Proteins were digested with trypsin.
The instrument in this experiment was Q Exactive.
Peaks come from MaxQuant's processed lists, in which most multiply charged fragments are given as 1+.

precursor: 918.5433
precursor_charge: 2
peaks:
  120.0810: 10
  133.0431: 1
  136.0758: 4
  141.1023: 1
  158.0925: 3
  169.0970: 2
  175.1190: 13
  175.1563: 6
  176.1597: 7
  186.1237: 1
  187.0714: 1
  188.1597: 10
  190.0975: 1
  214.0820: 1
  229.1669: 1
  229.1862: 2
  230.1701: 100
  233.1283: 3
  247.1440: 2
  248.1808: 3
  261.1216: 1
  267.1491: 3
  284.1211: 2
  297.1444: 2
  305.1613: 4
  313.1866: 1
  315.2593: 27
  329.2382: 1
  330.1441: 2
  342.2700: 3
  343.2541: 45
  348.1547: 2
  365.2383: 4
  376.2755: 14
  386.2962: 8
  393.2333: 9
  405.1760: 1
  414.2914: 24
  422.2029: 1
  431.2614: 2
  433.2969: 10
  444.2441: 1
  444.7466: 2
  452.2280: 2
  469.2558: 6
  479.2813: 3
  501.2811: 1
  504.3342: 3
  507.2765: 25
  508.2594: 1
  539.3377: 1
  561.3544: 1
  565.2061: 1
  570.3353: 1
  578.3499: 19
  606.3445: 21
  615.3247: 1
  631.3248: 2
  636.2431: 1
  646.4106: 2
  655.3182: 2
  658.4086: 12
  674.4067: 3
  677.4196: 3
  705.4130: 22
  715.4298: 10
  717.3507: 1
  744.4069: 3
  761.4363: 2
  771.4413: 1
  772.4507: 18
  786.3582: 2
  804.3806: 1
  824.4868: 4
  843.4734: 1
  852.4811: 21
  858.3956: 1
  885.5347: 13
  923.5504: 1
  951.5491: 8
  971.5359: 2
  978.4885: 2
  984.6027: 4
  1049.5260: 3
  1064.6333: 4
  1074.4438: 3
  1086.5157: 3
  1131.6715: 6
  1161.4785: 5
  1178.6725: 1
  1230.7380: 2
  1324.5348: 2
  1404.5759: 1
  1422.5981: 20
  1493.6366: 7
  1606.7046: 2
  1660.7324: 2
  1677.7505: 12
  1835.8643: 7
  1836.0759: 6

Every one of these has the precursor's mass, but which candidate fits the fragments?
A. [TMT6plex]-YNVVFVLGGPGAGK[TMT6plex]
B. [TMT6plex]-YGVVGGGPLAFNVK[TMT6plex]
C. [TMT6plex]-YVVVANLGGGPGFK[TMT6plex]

A. Matched b and y ion counts: 19 for A, 4 for B and 3 for C.

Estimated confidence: 99%
Peak labels: 376.28 (y1), 433.30 (y2), 504.33 (y3), 561.35 (y4), 658.41 (y5), 715.43 (y6), 772.45 (y7), 885.53 (y8), 984.60 (y9), 1131.67 (y10), 1230.74 (y11), 393.23 (b1), 507.28 (b2), 606.34 (b3), 705.41 (b4), 852.48 (b5), 951.55 (b6), 1064.63 (b7), 1178.67 (b9), 365.24 (a1), 479.28 (a2), 578.35 (a3), 677.42 (a4), 824.49 (a5), 923.55 (a6), 1836.08 (p), 313.19 (internal NVV), 120.08 (imm F), 136.08 (imm Y), 230.17 (intact tag)